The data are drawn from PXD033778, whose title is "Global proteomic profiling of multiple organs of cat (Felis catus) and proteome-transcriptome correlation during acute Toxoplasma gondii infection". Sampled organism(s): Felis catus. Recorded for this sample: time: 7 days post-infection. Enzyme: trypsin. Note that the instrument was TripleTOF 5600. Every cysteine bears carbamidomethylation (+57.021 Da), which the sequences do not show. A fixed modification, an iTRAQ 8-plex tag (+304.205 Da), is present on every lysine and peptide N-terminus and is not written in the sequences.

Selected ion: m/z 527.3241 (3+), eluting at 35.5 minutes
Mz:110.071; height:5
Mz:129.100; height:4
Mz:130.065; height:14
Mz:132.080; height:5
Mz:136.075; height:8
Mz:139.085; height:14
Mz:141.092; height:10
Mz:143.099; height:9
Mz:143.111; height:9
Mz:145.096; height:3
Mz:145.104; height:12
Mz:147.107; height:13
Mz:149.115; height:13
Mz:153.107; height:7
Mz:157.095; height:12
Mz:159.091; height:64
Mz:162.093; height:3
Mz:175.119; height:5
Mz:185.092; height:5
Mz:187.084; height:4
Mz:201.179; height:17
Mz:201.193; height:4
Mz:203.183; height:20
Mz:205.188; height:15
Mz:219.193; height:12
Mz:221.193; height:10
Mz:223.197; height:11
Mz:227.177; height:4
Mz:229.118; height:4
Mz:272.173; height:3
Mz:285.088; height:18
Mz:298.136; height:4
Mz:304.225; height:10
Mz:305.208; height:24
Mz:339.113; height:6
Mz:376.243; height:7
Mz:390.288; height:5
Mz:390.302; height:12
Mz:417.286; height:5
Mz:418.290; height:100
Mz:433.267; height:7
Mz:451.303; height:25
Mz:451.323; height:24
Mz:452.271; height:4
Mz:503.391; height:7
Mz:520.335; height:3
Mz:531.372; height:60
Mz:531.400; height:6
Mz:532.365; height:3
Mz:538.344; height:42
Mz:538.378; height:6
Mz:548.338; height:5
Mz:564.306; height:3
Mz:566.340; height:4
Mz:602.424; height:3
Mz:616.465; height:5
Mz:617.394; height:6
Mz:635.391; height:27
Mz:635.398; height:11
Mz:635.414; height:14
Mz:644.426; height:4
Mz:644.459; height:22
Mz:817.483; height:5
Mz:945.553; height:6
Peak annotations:
451.323  y(1) +K
538.344  y(2) +S
635.398  y(3) +P
418.290  b(1) +I
531.372  b(2) +L
644.459  b(3) +L
945.553  b(5) +WD
520.335  y(2)-H2O
617.394  y(3)-H2O
390.302  a(1)
503.391  a(2)
616.465  a(3)
157.095  internal PS-CO
185.092  internal PS
159.091  imm W
305.208  intact tag
Rank 1: ILLWDPSK
Estimated confidence: 99%
PTMs: only the fixed ones; Formula: C61[13C]14H122N16[15N]2O18; Calculated monoisotopic mass: 1578.9595 Da; Error: -5.7 ppm; Share of listed intensity explained: 50%; Precursor neutral mass: 1578.950 Da; Residues whose order the peaks leave open: W4-D5